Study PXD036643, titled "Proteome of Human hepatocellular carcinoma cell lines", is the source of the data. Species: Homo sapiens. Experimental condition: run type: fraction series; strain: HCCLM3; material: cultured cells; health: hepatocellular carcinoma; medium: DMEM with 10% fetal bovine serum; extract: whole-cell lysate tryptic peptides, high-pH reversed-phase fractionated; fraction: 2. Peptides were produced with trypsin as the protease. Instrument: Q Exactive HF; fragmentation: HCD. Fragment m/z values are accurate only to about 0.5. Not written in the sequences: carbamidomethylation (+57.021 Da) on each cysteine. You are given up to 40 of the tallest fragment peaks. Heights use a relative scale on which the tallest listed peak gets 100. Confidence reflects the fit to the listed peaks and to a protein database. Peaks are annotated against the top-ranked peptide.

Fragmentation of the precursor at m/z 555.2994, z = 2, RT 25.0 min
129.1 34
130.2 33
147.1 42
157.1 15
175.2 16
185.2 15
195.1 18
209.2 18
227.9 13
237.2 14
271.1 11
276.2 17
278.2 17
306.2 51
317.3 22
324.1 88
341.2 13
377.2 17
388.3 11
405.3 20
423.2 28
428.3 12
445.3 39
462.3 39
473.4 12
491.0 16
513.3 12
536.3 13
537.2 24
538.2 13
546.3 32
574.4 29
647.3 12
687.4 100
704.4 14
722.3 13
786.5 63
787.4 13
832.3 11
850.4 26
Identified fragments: {"147.1": "y1", "317.3": "y3", "388.3": "y4", "445.3": "y5", "574.4": "y6", "687.4": "y7", "786.5": "y8", "462.3": "y9++", "491.0": "y10++", "324.1": "b3", "423.2": "b4", "536.3": "b5", "722.3": "b7", "850.4": "b9", "129.1": "y1-H2O", "428.3": "y5-NH3", "306.2": "b3-H2O", "647.3": "b6-H2O", "704.4": "b7-H2O", "832.3": "b9-H2O", "546.3": "parent-H2O++", "787.4": "y8 iso1"}
Leading candidate: EGHVLEGAGLK (confidence 0.99)
Modifications: none | Molecular formula: C48H80N14O16 | Theoretical neutral mass: 1108.5877 Da | Precursor error: -3.1 ppm | Backbone bonds with an ion: 10 of 10 | Protein's organism: Homo sapiens | Observed mass: 1108.584 Da | Peptide ends: one end was not made by the enzyme | Residues the ladder does not order: none